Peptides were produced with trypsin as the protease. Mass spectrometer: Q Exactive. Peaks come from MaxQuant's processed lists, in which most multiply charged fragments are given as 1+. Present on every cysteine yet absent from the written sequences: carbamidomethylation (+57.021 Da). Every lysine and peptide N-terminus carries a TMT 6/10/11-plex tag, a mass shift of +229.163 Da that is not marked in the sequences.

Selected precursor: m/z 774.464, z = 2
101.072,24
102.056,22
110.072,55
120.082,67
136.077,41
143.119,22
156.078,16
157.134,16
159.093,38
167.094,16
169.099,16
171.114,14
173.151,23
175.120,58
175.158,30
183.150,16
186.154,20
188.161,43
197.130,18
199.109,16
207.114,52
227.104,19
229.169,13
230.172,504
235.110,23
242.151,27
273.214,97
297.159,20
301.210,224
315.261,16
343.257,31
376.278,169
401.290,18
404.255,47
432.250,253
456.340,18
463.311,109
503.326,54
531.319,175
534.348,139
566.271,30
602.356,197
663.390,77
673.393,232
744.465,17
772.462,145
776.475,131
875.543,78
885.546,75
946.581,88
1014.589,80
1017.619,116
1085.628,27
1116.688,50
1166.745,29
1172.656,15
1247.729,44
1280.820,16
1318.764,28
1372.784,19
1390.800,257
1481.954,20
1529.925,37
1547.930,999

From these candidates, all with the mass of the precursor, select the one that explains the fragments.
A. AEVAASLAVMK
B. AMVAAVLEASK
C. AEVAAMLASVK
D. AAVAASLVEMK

(B)

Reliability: 99%
Explained peaks: 376.28 -> y1+ | 463.31 -> y2+ | 534.35 -> y3+ | 663.39 -> y4+ | 776.48 -> y5+ | 875.54 -> y6+ | 946.58 -> y7+ | 1017.62 -> y8+ | 1116.69 -> y9+ | 1247.73 -> y10+ | 301.21 -> b1+ | 432.25 -> b2+ | 531.32 -> b3+ | 602.36 -> b4+ | 673.39 -> b5+ | 772.46 -> b6+ | 885.55 -> b7+ | 1014.59 -> b8+ | 1085.63 -> b9+ | 1172.66 -> b10+ | 273.21 -> a1+ | 404.26 -> a2+ | 503.33 -> a3+ | 744.47 -> a6+ | 1547.93 -> p+ | 143.12 -> VA-CO internal | 171.11 -> VA internal | 242.15 -> VAA internal | 102.06 -> immonium E | 230.17 -> tag ion